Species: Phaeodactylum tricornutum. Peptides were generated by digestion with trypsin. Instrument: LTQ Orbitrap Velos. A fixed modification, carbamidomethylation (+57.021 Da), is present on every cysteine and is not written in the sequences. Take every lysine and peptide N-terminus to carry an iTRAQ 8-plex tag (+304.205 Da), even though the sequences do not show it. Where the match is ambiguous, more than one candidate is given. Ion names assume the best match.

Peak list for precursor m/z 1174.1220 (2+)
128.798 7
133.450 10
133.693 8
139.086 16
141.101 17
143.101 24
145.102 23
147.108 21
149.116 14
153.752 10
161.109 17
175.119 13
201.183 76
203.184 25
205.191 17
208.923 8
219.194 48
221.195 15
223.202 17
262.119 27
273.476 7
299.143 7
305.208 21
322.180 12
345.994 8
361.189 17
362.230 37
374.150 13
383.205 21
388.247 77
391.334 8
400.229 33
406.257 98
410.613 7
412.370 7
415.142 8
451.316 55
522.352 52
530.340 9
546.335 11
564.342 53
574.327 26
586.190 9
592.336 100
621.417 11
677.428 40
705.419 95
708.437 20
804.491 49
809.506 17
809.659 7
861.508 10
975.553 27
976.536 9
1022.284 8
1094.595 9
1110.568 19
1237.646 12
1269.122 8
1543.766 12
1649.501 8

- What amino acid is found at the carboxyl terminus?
  The residue is lysine (K).

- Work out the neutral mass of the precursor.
  In daltons, 2346.229, from (m/z − 1.00728) × 2.

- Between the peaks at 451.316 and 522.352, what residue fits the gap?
  The separation is 71.036, consistent with alanine (A) at residue mass 71.037.

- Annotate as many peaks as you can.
  451.316 (y_1 +K), 522.352 (y_2 +A), 621.417 (y_3 +V), 809.506 (y_5 +TS), 406.257 (b_1 +T), 592.336 (b_2 +W), 705.419 (b_3 +L), 804.491 (b_4 +V), 861.508 (b_5 +G), 975.553 (b_6 +N), 1237.646 (b_8 +FD), 574.327 (b_2-H2O), 564.342 (a_2), 677.428 (a_3), 262.119 (int. NF)

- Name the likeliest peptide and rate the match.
  TWLVGNFDGDETSVAK
ID confidence: very high, 99%

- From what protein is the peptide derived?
  Glucose-6-phosphate isomerase (GPI, A5XB29), residues 222 to 237 (not unique: other genes encoding it, 1).

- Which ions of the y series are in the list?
  y1, y2, y3 and y5.

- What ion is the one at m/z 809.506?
  m/z 809.506 is assigned as y_5, that is, the last 5 residues (TSVAK), charge 1+.

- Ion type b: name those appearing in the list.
  b1, b2, b3, b4, b5, b6 and b8.